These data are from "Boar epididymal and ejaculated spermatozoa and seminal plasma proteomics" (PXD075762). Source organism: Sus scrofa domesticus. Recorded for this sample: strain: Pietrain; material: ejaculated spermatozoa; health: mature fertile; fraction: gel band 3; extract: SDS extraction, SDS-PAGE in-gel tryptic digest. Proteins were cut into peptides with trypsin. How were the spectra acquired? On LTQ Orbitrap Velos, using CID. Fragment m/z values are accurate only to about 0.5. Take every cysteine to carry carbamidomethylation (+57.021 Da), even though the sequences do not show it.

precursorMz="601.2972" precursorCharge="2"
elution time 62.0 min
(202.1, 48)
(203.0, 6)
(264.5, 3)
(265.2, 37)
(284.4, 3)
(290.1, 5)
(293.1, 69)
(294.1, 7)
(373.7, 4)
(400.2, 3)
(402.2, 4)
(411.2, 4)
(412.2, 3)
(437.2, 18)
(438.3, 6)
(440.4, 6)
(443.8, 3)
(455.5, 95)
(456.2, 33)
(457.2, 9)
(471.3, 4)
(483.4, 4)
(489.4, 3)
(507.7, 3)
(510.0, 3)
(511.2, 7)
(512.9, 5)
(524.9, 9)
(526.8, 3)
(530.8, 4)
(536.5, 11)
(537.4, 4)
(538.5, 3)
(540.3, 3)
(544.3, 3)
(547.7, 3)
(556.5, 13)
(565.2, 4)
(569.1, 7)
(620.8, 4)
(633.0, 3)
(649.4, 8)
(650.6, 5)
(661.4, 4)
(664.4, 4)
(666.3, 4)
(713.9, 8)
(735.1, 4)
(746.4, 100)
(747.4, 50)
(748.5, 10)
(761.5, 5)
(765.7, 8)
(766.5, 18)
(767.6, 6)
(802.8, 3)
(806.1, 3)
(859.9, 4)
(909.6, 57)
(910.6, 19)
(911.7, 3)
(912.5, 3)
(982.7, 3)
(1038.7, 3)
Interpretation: YEYPLVFDR (confidence 99%)
PTMs: none
Formula: C58H80N12O16
Calculated monoisotopic mass: 1200.5815 Da
Bonds covered: 7 of 8
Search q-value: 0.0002
Precursor neutral mass: 1200.580 Da
Residues the ladder does not order: D8-R9
Fragment ions: 265.2 a2 | 290.1 y2 | 293.1 b2 | 373.7 y6^2+ | 437.2 y3 | 455.5 y7^2+ | 456.2 b3 | 457.2 b3 isotope | 649.4 y5 | 666.3 b5 | 746.4 y6 | 747.4 y6 isotope | 909.6 y7 | 910.6 y7 isotope | 912.5 b7 | 1038.7 y8